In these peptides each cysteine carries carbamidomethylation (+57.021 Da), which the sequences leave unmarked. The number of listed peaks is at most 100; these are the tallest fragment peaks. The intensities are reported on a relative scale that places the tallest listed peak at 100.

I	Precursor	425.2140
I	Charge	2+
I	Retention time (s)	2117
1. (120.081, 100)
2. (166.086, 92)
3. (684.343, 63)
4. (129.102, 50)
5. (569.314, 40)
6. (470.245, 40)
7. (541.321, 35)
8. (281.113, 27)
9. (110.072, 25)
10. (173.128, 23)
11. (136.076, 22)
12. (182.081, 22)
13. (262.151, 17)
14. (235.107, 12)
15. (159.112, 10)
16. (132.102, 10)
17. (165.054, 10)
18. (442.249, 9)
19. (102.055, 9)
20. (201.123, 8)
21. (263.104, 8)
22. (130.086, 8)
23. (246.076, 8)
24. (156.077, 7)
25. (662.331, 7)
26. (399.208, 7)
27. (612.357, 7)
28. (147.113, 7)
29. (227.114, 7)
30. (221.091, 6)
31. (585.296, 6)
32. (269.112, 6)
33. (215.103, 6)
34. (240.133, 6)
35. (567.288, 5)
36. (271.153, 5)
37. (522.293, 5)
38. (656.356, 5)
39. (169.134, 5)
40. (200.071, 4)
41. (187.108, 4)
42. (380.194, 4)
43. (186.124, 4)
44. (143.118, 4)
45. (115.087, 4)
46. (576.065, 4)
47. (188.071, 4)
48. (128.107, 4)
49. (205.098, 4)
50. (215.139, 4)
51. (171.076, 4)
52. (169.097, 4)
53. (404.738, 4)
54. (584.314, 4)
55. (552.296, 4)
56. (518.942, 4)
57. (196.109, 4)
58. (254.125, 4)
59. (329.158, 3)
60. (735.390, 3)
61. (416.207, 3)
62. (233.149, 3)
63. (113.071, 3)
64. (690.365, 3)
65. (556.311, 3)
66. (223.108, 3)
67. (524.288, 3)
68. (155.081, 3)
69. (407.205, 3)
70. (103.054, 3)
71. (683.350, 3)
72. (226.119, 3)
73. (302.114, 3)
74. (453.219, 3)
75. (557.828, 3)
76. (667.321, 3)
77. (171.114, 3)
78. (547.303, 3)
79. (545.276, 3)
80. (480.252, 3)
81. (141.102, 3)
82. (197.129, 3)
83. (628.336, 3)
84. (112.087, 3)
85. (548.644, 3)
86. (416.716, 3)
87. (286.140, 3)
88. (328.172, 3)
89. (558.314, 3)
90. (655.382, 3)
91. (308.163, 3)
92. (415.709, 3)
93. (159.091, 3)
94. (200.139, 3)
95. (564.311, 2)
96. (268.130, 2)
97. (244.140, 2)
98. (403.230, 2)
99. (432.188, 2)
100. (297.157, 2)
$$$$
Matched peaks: 166.086 = y1 +F, 281.113 = y2 +D, 271.153 = b2 +NR, 328.172 = b3 +G, 399.208 = b4 +A, 470.245 = b5 +A, 569.314 = b6 +V, 684.343 = b7 +D, 263.104 = y2-18, 254.125 = b2-17, 453.219 = b5-17, 227.114 = b5-17(2+), 552.296 = b6-17, 667.321 = b7-17, 442.249 = a5, 541.321 = a6, 416.207 = p-18(2+), 143.118 = int(AV-28), 171.114 = int(AV), 187.108 = int(VD-28), 215.103 = int(VD), 286.140 = int(AVD), 112.087 = R-17 immonium, 120.081 = F immonium
Plausible peptides:
1. NRGAAVDF, probability 99%
Modified residues: none; Formula: C36H56N12O12; Mass error: -0.7 ppm; Cleavages seen: 6 of 7; Species: Homo sapiens; Residues the ladder does not order: N1-R2

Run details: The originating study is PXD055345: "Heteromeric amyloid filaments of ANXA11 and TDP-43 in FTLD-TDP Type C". The sample analysed here came from Homo sapiens. Recorded for this sample: material: prefrontal cortex, sarkosyl-insoluble filament extract; clinical group: FTLD-TDP type C; extract: sarkosyl-insoluble, chymotrypsin digest; fraction: 1. Protease: chymotrypsin. These are HCD spectra acquired on Q Exactive Plus.